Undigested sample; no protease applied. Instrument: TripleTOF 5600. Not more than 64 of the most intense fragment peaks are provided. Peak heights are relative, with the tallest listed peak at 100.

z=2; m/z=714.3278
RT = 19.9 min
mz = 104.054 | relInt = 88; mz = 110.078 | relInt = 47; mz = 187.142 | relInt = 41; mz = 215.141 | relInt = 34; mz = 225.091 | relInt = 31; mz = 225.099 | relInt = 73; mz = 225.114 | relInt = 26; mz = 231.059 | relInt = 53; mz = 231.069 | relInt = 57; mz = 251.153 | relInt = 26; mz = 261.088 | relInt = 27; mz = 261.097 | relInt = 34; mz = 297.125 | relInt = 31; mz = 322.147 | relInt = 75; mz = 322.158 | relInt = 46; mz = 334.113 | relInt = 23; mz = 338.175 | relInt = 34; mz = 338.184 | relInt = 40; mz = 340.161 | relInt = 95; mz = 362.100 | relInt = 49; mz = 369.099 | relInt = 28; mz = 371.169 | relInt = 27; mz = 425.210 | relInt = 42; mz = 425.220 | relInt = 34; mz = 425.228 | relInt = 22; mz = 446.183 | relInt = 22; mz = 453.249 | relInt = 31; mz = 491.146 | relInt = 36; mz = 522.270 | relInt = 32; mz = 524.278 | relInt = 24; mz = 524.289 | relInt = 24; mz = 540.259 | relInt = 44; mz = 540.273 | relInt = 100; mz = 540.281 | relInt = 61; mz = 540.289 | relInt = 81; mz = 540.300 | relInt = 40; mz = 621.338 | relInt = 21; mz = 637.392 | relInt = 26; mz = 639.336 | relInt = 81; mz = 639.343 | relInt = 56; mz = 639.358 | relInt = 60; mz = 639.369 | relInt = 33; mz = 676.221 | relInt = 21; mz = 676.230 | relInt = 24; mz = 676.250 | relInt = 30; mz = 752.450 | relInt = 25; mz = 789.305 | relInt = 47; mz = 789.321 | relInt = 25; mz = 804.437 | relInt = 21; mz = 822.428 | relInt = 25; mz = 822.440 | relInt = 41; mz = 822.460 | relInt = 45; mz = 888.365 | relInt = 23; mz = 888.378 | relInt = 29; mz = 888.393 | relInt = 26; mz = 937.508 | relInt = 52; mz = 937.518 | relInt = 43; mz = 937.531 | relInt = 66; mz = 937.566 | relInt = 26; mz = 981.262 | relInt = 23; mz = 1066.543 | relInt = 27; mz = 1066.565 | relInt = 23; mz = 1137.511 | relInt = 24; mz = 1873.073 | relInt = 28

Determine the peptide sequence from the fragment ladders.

The neutral mass is 1426.641 Da for the 2+ precursor at m/z 714.3278.

y ions, from the C-terminus, starting at water plus a proton (19.018):
y ion 340.161: +321.143 = a stretch that the mass alone does not identify
y ion 453.249: +113.088 = L/I
y ion 540.281: +87.032 = S
y ion 639.343: +99.062 = V
y ion 937.508: +298.165 = a stretch that the mass alone does not identify
y ion 1066.543: +129.035 = E
Subtract the last y ion from the whole peptide (MH+): 361.11 = a stretch that the mass alone does not identify

From a start of one proton (1.007), the b ions read from the N-terminal end:
b2 231.059: +230.052 = tentatively D + D
b3 362.100: +131.041 = M
b4 491.146: +129.046 = E
b6 676.221: +185.075 = a gap (could be A + N, or G + Q, in either order)
b7 789.305: +113.084 = L/I
b8 888.378: +99.073 = V

These steps get as far as <230.052>ME<185.075>LVSL<321.143>, leaving the gaps open. L is written for L/I.

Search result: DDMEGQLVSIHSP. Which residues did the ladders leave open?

Gap 230.052 -> DD (230.054)
Gap 185.075 -> GQ (185.080)
Gap 321.143 -> HSP (321.144)
Total: 1426.640 Da calculated, 1426.641 Da from the precursor.

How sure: 0.99
Peak assignments:
104.054 → imm(M)
231.059 → b2
322.147 → y3-H2O
334.113 → a3
338.184 → int(SIH)
340.161 → y3
362.100 → b3
425.210 → int(SIHS)
453.249 → y4
491.146 → b4
522.270 → y5-H2O
540.281 → y5
621.338 → y6-H2O
639.343 → y6
676.221 → b6
789.305 → b7
888.378 → b8
937.508 → y9
1066.543 → y10